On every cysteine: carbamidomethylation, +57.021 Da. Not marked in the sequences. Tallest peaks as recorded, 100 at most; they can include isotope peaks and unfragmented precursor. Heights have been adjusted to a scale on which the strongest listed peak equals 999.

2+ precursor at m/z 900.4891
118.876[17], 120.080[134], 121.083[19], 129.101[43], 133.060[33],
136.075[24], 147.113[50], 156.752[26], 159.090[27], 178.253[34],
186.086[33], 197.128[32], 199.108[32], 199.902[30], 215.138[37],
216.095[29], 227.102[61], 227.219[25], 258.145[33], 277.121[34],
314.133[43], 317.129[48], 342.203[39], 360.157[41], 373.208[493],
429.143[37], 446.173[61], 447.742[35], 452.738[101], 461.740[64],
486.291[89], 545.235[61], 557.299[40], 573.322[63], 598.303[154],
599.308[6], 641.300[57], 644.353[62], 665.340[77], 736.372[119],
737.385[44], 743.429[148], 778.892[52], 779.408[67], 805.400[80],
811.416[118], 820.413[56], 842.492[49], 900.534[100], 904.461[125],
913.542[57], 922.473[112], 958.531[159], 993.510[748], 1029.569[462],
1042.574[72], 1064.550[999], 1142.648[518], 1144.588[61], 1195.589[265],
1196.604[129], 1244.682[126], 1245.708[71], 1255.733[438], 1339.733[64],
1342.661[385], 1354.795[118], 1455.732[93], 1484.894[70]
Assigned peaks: 743.43 y6, 958.53 y8 +NT, 1029.57 y9 +A, 1142.65 y10 +I, 1255.73 y11 +I, 1354.80 y12 +V, 186.09 b2 +AN, 317.13 b3 +M, 446.17 b4 +E, 545.24 b5 +V, 429.14 b4-NH3, 641.30 b6-NH3, 342.20 internal EVI, 360.16 internal MEV
Interpretation: ANMEVIIANTLNELVR
Assignment confidence: almost certain
Precursor error: +1.4 ppm
Cleavages seen: 8 of 15
Organism: Staphylococcus aureus
Observed mass: 1798.964 Da
Specificity: one end was not made by the enzyme
Order not shown by the fragments: A1-N2, N9-T10, L11-R16

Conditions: The sample under study is from Staphylococcus aureus. Protein digestion was performed with trypsin. Mass spectrometer used: Orbitrap Fusion Lumos.